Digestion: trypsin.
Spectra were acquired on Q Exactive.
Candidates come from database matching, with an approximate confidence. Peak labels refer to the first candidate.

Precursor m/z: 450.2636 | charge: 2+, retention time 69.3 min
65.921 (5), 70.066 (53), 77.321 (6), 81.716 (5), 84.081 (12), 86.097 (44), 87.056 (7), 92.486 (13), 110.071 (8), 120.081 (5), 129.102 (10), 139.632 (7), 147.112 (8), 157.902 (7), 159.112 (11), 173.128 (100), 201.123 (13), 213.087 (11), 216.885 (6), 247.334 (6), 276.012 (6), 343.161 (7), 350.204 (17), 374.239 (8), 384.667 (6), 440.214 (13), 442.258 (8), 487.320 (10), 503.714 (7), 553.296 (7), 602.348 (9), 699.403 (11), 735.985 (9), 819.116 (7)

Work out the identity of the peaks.
* 147.112 = y1
* 374.239 = y3
* 487.320 = y4
* 602.348 = y5
* 699.403 = y6
* 350.204 = y6^2+
* 201.123 = b2
* 129.102 = y1-18
* 173.128 = a2
* 213.087 = PD internal
* 343.161 = DLN internal
* 440.214 = PDLN internal
* 553.296 = PDLNL internal
* 70.066 = imm. P
* 84.081 = imm. K-17
* 86.097 = imm. L/I
* 87.056 = imm. N

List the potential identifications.
SLPDLNLK - confident, 98%

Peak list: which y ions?
y1, y3, y4, y5 and y6.

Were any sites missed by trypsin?
No site was missed.